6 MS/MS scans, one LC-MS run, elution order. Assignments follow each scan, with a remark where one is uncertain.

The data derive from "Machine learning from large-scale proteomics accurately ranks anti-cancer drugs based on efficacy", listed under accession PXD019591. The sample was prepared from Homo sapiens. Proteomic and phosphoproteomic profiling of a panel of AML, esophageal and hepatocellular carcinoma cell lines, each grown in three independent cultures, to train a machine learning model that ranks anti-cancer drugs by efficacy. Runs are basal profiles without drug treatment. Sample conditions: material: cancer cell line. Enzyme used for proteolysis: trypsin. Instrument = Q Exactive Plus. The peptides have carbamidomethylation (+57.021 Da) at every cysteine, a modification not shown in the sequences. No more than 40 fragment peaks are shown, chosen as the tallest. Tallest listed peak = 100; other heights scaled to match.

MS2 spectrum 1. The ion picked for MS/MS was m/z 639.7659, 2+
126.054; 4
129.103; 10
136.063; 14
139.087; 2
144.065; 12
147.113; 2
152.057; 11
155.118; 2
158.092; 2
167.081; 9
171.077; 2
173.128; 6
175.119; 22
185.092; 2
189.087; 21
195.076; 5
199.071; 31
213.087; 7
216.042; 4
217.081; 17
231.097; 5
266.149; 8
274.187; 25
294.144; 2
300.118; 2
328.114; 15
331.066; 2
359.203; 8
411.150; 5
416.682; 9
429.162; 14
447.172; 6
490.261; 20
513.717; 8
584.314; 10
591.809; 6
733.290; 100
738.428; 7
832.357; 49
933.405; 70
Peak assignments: y1 +R 175.12, y2 +V 274.19, y4 +SE 490.26, y5 +Y(ph) 733.29, y6 +V 832.36, y6²⁺ 416.68, y7 +T 933.41, b2 +DT 217.08, b4 +ET 447.17, y1-NH3 158.09, b2-H2O 199.07, b3-H2O 328.11, b4-H2O 429.16, a2 189.09, int TE-H2O 213.09, int TE 231.10, int Y(ph)S 331.07, Imm-Y(ph) 216.04
Hits: {"DTETVY(ph)SEVR": "99%"}
Mods: phosphorylation on Y6; Precursor mass error: -0.3 ppm; Bond coverage: 7 of 9

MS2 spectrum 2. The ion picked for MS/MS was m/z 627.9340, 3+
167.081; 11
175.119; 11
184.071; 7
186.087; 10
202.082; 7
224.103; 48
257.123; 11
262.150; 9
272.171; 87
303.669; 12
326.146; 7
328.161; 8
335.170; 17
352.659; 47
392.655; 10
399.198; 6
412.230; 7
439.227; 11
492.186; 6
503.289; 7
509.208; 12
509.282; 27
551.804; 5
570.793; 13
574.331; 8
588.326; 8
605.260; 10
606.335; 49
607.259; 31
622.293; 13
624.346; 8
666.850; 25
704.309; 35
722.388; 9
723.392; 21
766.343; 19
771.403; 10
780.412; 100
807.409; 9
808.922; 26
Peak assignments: y1 +R 175.12, y2 +P 272.17, y5 +PGT(ph) 607.26, y6 +P 704.31, y6²⁺ 352.66, y4-H3PO4 412.23, y5-H3PO4 509.28, y6-H3PO4 606.34, y6-H3PO4²⁺ 303.67, y8-H3PO4 807.41, b2-H3PO4 184.07, b5-H3PO4 509.21, b6-H3PO4 622.29, b8-H3PO4 766.34, int SN 202.08, int PNN 326.15, int PNNI 439.23
Hits: {"NS(ph)PNNISGISNPPGT(ph)PR": "90%", "NSPNNIS(ph)GISNPPGT(ph)PR": "10%"}
Mods: phosphorylation on S2 and phosphorylation on T15; Precursor mass error: -0.9 ppm; Bond coverage: 4 of 16

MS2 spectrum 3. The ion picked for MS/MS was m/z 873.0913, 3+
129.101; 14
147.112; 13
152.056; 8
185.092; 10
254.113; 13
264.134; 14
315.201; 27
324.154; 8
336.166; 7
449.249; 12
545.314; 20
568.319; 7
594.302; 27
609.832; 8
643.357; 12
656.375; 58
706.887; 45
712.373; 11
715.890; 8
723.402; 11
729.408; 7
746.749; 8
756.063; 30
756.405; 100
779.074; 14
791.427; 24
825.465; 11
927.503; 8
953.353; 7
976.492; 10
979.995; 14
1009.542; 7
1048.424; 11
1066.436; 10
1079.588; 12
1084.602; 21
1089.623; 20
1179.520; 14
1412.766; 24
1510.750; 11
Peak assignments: y1 +K 147.11, y3 +PA 315.20, y6 +PPF 656.38, y10²⁺ 594.30, y13 +PPE 1510.75, y17²⁺ 980.00, y20³⁺ +PPL 756.06, b2 +SP 185.09, y1-H2O 129.10, y10-H3PO4 1089.62, y10-H3PO4²⁺ 545.31, y11-H3PO4²⁺ 609.83, y13-H3PO4 1412.77, y13-H3PO4²⁺ 706.89, y20-H3PO4²⁺ 1084.60, b3-H3PO4 254.11, b10-H3PO4 1009.54, int PPE 324.15, int PTH 336.17, int LPTH 449.25, int PPLPTH 643.36
Hits: {"SPS(ph)PPLPTHIPPEPPRT(ph)PPFPAK": "80%", "S(ph)PSPPLPTHIPPEPPRT(ph)PPFPAK": "10%"}

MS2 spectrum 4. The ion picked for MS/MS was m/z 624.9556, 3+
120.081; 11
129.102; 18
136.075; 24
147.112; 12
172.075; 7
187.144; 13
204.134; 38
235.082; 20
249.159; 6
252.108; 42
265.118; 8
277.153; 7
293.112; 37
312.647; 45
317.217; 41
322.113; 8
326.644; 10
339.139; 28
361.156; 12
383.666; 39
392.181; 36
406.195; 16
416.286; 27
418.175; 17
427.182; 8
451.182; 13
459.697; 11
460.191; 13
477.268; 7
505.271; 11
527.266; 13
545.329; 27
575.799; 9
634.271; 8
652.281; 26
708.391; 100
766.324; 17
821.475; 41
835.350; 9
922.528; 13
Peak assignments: y1 +K 147.11, y2 +G 204.13, y3 +I 317.22, y4 +V 416.29, y5 +E 545.33, y6 +Y 708.39, y7 +I 821.48, y8 +T 922.53, b2 +NH 252.11, b3 +S 339.14, y1-H2O 129.10, b2-NH3 235.08, b3-NH3 322.11, b6-H3PO4 652.28, b6-H3PO4²⁺ 326.64, b7-H3PO4 766.32, b7-H3PO4²⁺ 383.67, b8-H3PO4²⁺ 427.18, int IY-CO 249.16, int YE-CO 265.12, int IY 277.15, int YE 293.11, int YEV 392.18, int IYE 406.20, Imm-F 120.08, Imm-Y 136.08
Hits: {"NHSPS(ph)FNSTIYEVIGK": "95%"}
Mods: phosphorylation on S5; Precursor mass error: -0.3 ppm; Bond coverage: 10 of 15

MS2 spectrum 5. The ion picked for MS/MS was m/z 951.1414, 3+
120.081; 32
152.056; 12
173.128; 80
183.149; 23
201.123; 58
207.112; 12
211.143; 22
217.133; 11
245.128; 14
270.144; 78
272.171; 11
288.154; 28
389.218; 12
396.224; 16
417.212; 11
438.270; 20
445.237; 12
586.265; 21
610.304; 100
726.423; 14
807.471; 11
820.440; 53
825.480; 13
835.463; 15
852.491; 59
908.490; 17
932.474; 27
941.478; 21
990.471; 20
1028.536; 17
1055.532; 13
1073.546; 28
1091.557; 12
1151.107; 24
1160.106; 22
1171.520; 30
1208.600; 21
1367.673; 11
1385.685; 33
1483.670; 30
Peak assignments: y6 610.30, y8 +PL 820.44, y11 +PSS(ph) 1171.52, y11²⁺ 586.27, y14 +PSQ 1483.67, y19²⁺ 990.47, b2 +SL 201.12, b3 +S 288.15, y9-H3PO4²⁺ 445.24, y11-H3PO4 1073.55, y14-H3PO4 1385.69, y19-H3PO4²⁺ 941.48, y23-H3PO4²⁺ 1160.11, b3-H2O 270.14, b4-H2O 417.21, a2 173.13, int PI-CO 183.15, int PI 211.14, int FP-CO 217.13, int FP 245.13, int LNPA 396.22, int PILN 438.27, Imm-F 120.08
Hits: {"SLSFPILNPALSQPSQPSS(ph)PLPGSHGR": "85%"}
Mods: phosphorylation on S19; Precursor mass error: -1.5 ppm; Bond coverage: 7 of 26

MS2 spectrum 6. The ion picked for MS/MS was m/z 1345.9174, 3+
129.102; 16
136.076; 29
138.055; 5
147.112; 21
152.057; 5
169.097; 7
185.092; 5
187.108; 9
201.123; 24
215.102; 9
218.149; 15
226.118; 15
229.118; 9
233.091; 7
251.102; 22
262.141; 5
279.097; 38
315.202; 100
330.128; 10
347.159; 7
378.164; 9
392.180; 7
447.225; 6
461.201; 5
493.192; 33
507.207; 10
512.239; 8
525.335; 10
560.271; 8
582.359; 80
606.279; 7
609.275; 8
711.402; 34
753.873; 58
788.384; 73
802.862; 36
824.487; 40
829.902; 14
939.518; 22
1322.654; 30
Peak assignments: y1 +K 147.11, y2 +A 218.15, y3 +P 315.20, y5 +PL 525.34, y6 +G 582.36, y7 +E 711.40, y8 +I 824.49, y9 +D 939.52, y16²⁺ 802.86, b2 +YD 279.10, b3 +V 378.16, b4 +D 493.19, b5 +L 606.28, y1-H2O 129.10, y2-NH3 201.12, y14-H3PO4 1322.65, y16-H3PO4²⁺ 753.87, b7-H2O 788.38, a2 251.10, int PA 169.10, int SP 185.09, int DV-CO 187.11, int DV 215.10, int DL 229.12, int DVD 330.13, Imm-Y 136.08
Hits: {"YDVDLSLTTQDTEHDMVIS(ph)TSPSGGS(ph)EADIEGPLPAK": "20%", "YDVDLS(ph)LTTQDTEHDMVISTSPSGGS(ph)EADIEGPLPAK": "15%", "YDVDLSLTTQDTEHDMVISTS(ph)PSGGS(ph)EADIEGPLPAK": "15%", "YDVDLSLTT(ph)QDTEHDMVISTSPSGGS(ph)EADIEGPLPAK": "10%"}